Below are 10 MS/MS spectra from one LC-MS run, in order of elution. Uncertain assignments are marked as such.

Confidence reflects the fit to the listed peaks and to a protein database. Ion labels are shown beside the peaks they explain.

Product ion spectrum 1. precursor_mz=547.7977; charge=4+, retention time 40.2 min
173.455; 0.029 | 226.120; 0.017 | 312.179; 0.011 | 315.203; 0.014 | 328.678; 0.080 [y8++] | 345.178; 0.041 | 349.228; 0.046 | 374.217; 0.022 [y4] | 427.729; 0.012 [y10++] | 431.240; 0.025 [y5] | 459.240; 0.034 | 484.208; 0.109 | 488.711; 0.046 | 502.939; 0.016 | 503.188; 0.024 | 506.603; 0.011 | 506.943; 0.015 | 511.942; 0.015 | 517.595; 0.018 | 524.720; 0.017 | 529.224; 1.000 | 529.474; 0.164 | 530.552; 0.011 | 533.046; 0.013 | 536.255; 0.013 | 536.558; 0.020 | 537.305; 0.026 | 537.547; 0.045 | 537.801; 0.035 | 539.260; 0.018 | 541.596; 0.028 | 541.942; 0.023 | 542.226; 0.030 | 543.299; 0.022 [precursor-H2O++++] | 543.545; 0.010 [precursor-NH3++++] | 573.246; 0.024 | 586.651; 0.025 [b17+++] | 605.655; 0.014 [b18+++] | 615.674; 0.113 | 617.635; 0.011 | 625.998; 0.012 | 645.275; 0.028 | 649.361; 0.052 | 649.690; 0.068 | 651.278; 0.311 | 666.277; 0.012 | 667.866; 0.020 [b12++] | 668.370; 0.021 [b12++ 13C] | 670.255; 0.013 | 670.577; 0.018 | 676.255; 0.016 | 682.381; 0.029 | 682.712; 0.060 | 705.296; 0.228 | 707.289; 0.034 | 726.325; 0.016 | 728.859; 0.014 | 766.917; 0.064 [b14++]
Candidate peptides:
1. VLRPAGRTEQPEPTPGAGGAAR [tentative]

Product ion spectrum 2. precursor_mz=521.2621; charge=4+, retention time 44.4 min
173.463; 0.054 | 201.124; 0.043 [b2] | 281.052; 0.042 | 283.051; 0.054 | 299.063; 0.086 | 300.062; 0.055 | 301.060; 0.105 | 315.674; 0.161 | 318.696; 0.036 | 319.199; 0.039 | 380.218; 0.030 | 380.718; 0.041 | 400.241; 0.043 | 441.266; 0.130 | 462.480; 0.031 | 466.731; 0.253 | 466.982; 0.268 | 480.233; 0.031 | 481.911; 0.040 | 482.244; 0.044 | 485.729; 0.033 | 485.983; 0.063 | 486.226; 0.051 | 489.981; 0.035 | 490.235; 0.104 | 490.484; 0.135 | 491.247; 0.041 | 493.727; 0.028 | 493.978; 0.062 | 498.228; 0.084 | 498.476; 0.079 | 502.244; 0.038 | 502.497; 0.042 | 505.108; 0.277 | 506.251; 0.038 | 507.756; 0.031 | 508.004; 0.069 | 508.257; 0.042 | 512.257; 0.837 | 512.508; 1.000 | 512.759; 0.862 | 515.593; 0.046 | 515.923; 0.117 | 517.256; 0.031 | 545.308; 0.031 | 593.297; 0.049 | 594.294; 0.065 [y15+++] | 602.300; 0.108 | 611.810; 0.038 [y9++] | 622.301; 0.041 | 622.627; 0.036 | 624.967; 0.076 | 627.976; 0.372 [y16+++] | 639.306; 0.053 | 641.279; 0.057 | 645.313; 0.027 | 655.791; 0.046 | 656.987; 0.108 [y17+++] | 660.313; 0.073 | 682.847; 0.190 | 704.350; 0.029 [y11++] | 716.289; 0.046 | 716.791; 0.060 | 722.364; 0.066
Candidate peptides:
1. LSTSANTGQIDDRQERYK [fairly confident]

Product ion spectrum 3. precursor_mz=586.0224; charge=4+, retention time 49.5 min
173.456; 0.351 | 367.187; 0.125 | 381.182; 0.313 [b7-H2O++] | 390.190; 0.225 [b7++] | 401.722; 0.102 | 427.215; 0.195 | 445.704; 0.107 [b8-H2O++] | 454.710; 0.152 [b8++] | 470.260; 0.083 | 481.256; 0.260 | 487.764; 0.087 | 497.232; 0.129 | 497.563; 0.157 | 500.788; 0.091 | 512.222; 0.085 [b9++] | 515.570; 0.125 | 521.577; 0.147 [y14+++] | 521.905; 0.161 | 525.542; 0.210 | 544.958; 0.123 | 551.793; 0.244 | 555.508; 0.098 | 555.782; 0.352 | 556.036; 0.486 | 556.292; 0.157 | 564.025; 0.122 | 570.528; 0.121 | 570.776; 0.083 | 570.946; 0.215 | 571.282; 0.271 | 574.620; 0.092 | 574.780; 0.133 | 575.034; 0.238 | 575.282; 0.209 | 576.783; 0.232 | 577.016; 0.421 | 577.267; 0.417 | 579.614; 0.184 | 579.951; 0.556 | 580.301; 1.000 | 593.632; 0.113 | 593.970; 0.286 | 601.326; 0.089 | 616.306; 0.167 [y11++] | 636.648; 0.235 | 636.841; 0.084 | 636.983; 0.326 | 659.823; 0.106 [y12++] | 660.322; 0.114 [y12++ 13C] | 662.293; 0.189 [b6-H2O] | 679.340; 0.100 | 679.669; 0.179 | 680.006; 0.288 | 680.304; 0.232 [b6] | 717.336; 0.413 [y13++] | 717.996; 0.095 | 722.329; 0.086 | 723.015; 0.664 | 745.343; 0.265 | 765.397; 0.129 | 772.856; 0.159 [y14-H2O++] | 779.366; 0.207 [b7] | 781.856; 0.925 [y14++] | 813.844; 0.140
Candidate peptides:
1. RASYDSVEDSSESENSPVARR [fairly confident]

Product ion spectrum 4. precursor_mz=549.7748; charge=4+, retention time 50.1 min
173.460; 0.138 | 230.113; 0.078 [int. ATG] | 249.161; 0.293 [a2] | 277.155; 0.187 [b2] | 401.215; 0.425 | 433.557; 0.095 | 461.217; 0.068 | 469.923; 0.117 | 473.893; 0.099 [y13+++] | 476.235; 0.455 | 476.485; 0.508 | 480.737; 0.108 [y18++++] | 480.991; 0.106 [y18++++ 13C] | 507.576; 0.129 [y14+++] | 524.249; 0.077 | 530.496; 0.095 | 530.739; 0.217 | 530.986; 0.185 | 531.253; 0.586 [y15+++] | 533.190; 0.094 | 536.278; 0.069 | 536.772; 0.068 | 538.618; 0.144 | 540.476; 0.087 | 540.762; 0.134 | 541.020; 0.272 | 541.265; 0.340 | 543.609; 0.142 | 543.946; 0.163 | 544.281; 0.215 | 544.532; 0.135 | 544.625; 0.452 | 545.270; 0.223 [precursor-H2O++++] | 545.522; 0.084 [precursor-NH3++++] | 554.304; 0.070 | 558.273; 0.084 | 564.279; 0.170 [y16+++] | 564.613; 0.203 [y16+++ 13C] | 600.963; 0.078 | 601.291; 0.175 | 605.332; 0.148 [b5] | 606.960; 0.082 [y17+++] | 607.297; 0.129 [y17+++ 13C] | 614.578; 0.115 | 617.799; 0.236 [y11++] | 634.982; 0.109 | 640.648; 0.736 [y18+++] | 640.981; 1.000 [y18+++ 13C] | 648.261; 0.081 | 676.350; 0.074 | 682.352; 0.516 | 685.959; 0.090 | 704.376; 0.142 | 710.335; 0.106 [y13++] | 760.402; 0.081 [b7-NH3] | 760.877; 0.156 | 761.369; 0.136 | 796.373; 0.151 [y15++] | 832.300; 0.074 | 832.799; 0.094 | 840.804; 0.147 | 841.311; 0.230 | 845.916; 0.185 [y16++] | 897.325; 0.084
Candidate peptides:
1. YLTQVATGQPHEGSSYSSRK [fairly confident]

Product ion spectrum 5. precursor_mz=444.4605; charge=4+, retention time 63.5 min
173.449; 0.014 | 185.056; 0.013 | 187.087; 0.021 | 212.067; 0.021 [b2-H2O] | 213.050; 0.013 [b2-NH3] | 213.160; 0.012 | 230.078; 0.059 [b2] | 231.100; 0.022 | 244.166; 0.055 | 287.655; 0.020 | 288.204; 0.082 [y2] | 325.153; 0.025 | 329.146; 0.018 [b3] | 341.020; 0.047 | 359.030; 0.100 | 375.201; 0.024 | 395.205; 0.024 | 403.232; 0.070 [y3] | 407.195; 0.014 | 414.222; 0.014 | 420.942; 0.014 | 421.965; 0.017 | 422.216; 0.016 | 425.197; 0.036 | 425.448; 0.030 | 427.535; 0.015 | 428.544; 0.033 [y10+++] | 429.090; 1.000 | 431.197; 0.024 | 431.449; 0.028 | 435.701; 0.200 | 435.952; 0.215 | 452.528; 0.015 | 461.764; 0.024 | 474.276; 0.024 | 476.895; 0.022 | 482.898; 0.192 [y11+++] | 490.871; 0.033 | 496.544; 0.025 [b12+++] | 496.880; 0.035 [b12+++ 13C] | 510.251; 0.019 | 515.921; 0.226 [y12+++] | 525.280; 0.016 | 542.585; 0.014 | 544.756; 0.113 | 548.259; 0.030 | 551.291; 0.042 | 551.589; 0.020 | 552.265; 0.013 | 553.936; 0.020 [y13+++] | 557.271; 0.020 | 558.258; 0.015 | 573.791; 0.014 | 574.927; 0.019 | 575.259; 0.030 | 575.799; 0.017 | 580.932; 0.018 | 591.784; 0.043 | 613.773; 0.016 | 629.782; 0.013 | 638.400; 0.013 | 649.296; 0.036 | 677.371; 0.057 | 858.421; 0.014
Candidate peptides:
1. DNVYHVYHNTEDLR [confident]

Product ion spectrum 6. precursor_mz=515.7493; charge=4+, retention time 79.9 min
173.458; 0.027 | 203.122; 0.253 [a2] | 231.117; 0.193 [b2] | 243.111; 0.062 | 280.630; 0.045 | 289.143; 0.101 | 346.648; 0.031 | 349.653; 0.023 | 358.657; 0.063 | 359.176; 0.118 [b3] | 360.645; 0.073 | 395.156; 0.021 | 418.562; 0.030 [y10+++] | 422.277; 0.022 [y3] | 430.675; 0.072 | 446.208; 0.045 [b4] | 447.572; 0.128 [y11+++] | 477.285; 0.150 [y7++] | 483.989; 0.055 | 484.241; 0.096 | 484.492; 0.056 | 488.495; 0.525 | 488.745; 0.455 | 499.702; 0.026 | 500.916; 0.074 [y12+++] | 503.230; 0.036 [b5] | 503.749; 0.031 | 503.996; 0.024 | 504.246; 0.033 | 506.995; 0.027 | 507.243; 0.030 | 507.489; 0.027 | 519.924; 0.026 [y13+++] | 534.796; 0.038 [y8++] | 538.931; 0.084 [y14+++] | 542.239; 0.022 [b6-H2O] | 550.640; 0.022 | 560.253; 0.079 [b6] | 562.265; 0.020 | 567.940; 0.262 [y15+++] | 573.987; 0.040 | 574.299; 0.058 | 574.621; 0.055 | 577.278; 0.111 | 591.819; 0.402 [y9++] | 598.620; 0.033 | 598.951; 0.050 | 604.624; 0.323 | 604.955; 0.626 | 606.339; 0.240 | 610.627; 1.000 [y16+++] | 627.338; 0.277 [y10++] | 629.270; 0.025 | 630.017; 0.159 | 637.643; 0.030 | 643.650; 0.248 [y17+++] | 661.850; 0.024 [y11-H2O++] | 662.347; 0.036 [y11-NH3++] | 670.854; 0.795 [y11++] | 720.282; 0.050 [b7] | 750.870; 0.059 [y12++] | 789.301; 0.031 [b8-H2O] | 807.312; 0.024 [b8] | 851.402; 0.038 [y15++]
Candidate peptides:
1. MVQSGGC(cam)SANDFREVFKK [confident]

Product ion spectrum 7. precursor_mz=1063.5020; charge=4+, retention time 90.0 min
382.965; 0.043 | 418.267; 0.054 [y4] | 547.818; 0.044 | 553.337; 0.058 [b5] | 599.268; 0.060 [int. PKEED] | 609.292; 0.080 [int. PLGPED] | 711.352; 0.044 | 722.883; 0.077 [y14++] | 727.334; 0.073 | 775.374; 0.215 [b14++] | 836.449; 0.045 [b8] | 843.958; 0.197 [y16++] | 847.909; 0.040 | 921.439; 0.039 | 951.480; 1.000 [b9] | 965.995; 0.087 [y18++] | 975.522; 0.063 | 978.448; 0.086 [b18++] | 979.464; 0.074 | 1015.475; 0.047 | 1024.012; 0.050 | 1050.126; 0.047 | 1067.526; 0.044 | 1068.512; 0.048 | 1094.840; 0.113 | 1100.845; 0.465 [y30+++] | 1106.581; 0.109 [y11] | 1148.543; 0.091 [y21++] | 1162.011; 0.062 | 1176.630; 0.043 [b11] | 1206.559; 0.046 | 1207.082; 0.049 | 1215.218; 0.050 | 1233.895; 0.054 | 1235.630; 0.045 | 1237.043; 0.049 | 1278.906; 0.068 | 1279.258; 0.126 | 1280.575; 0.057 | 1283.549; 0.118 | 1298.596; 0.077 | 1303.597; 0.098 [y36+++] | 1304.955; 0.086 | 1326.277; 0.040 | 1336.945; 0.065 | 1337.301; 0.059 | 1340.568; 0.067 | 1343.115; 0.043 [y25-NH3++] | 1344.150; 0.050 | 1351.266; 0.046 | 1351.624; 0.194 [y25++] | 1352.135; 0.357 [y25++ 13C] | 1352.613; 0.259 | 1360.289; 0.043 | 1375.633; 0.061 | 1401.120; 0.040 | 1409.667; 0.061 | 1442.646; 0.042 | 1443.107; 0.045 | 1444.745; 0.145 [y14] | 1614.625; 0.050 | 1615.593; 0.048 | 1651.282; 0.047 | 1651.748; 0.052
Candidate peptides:
1. KDVPLGPEDPKEEDGSFDYSDEDNKPLQGSQTSLDGTIK [fairly confident]

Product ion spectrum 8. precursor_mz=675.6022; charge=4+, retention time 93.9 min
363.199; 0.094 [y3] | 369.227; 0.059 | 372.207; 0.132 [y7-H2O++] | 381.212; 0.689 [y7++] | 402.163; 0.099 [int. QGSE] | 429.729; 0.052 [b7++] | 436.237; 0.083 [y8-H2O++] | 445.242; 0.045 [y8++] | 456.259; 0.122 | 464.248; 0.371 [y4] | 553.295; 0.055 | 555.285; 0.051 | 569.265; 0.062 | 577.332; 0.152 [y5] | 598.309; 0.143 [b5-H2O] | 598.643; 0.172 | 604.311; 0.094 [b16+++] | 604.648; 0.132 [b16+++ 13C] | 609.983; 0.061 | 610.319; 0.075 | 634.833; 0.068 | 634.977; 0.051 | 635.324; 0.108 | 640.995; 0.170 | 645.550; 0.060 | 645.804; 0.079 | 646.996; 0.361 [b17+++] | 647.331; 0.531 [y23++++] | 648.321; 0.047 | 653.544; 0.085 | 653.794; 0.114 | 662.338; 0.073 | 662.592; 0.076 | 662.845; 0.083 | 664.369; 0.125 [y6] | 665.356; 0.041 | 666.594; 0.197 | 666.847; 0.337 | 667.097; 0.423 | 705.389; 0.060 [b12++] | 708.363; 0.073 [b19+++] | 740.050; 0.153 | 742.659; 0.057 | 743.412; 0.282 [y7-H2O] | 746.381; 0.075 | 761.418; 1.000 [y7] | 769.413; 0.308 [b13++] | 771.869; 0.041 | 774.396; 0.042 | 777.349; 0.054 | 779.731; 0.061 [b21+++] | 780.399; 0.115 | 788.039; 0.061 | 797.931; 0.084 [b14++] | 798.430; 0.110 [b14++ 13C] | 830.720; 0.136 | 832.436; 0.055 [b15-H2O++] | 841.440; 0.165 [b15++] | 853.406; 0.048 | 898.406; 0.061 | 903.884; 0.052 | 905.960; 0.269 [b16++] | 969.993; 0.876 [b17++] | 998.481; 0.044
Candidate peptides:
1. LRSMQELSTLHIQGSEQPSLTTSR [fairly confident]

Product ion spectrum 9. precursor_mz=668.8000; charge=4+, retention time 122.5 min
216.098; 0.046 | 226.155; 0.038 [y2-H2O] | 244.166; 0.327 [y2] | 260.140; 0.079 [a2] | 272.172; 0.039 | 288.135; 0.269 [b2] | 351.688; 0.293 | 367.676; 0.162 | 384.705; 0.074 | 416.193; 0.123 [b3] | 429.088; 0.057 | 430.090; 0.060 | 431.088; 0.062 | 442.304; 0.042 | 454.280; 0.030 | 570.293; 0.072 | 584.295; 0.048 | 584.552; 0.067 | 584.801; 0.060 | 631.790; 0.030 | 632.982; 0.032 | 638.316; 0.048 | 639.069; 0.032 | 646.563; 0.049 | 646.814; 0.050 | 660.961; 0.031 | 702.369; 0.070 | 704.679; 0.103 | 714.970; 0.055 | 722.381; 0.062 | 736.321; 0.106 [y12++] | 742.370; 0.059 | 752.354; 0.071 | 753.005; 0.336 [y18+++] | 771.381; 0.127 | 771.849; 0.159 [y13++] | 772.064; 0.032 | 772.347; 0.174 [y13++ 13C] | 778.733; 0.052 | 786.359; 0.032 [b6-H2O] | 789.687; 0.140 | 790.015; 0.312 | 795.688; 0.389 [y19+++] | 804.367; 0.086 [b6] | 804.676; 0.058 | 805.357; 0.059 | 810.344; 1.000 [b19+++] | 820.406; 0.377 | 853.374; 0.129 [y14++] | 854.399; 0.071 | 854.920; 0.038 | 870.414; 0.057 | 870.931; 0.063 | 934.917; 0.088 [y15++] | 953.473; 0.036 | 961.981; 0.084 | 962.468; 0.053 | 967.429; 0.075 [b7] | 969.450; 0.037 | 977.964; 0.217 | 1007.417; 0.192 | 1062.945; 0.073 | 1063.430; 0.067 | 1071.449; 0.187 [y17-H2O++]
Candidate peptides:
1. TWQPYQYYATDC(cam)LHAFHMDPK [fairly confident]

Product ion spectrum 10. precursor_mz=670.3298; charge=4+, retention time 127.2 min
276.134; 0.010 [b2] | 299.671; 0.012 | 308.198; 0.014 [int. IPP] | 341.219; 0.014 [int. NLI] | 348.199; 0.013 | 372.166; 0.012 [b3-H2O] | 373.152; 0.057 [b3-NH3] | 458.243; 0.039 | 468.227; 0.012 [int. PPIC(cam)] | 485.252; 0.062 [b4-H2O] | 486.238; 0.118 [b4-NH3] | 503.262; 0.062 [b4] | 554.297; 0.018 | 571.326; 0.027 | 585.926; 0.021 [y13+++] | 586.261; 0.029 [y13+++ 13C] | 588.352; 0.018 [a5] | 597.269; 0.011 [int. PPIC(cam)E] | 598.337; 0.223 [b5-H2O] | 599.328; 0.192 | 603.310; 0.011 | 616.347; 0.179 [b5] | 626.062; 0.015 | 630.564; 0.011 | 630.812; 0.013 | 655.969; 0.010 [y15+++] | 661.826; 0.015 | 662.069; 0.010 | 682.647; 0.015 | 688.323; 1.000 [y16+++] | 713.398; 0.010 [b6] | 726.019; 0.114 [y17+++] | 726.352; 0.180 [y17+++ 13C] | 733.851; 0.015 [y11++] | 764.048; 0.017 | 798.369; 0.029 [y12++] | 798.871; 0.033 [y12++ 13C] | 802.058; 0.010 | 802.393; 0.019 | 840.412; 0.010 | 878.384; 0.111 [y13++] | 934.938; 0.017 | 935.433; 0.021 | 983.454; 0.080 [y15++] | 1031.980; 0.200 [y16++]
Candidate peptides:
1. QFNLIPPIC(cam)EQAEYHMFQREK [fairly confident]

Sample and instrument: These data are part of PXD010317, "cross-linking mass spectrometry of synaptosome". The sample is from Mus musculus. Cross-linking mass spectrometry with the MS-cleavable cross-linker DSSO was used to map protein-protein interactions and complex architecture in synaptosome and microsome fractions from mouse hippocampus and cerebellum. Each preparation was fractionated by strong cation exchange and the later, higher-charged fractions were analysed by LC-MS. Sample conditions: run type: fraction series; strain: C57BL/6; material: cerebellum; extract: synaptosome fraction; treatment: DSSO cross-linking; fraction: SCX fraction 19. Protease for the digest: trypsin. The mass spectrometer used was LTQ Orbitrap Elite, with CID as the fragmentation method.